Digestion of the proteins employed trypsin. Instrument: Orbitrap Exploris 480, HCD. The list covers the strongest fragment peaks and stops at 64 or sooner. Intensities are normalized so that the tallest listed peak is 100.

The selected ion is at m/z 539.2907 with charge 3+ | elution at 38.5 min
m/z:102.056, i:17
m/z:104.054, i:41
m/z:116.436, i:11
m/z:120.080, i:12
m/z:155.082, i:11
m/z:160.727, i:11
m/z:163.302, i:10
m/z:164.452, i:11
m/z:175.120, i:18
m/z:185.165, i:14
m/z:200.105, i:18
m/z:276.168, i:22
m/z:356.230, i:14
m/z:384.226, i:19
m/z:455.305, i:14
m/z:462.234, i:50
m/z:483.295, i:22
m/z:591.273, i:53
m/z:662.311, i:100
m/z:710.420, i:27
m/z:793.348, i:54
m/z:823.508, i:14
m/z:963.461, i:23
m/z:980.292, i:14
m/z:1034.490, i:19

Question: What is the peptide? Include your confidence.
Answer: AGAALVVAGLMAEGETR (prob. 0.99)

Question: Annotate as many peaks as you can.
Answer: {"y6": 662.311, "y7": 793.348, "y5": 591.273, "y4": 462.234, "imm. M": 104.054, "b9": 710.420, "y9": 963.461, "y2": 276.168, "b6": 483.295, "y10": 1034.490, "b5": 384.226, "y1": 175.120, "b3": 200.105, "imm. E": 102.056, "b10": 823.508, "a5": 356.230}